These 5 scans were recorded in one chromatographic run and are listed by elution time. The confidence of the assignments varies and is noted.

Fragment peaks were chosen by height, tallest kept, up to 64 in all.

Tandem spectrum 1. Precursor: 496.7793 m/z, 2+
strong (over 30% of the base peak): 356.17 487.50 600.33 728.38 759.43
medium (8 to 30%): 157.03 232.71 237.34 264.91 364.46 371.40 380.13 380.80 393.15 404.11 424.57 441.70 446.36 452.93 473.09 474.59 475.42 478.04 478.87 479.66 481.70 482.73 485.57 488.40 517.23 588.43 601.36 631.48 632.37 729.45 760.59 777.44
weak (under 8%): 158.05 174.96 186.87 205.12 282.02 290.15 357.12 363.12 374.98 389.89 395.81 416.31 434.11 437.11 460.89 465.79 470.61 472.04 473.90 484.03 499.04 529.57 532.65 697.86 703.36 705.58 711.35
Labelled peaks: y1 +R 174.96; y3 +KI 416.31; y5 +PS 600.33; y6 +Q 728.38; y7++ +Y 446.36; b2 +TY 264.91; b3 +Q 393.15; y1-H2O 157.03; y6-NH3 711.35; b3-H2O 374.98; b4-H2O 472.04; b4-NH3 473.09; p-H2O++ 487.50; b4-NH3 isotope 473.90; y5 isotope 601.36; y6 isotope 729.45
Best candidate: TYQPSKIR
Confidence in the match: more likely than not, 80%
Alternative assignments: other (less likely, 20%)

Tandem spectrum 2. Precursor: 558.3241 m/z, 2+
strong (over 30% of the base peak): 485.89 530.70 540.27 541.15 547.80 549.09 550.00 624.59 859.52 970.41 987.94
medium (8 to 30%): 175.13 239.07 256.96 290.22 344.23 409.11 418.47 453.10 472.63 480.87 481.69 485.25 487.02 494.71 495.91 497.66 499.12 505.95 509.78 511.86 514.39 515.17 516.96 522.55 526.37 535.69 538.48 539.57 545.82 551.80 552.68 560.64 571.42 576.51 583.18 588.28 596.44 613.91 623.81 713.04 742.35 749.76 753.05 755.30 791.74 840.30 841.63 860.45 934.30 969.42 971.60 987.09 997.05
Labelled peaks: y4 418.47; y9 859.52; b8 755.30; b10 +TL 969.42; y3-NH3 344.23; b2-H2O 239.07; p-H2O++ 549.09; y9 isotope 860.45
Best candidate: KQGGEVVGTLK
Confidence in the match: about even, 50%
Alternative assignments: other (about even, 50%)

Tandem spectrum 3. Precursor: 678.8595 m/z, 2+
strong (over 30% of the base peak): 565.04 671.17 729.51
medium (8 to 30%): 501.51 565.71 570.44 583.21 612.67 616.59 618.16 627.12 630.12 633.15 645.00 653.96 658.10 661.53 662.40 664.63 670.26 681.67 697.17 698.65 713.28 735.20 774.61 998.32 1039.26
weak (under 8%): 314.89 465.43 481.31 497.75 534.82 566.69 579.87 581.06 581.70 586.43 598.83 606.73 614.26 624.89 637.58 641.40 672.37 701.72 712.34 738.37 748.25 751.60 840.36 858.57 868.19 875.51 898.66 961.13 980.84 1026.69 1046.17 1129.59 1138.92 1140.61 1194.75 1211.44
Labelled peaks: none made
Best candidate: none found

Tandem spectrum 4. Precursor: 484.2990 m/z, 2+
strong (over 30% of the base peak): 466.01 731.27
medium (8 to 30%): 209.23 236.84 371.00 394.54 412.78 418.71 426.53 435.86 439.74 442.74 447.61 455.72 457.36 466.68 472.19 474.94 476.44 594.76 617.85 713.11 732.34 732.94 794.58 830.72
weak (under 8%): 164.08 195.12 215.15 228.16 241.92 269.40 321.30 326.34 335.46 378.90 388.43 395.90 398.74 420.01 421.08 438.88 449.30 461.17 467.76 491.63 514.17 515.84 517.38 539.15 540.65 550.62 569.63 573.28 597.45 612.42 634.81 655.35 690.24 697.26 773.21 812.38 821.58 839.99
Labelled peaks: none made
Best candidate: no reliable match

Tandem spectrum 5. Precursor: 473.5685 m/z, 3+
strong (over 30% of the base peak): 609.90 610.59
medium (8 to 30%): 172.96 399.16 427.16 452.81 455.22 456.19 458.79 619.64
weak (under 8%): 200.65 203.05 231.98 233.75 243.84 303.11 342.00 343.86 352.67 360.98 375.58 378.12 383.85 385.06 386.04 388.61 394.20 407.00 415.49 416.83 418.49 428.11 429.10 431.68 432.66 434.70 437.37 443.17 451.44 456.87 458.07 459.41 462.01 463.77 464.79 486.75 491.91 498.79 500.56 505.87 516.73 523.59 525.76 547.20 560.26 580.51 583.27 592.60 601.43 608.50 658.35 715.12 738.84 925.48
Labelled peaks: none made
Best candidate: not identified

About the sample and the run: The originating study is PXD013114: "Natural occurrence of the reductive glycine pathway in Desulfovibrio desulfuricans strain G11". Organism(s): Desulfovibrio falkowii. Cell pellets sonicated; 10 µg protein on C18 Empore stage-tip, DTT reduction, alkylation, on-tip trypsin digestion; nanoLC (Magic C18AQ) with LTQ-Orbitrap XL, label-free. Sample details: strain: G11 (DSM 7057); material: cells; medium: heterotrophic (acetate/H2/CO2/sulphate); time: late exponential phase. Proteolytic enzyme: trypsin. Method used for fragmentation: CID. Fragment masses are of low resolution, good to about 0.5 m/z.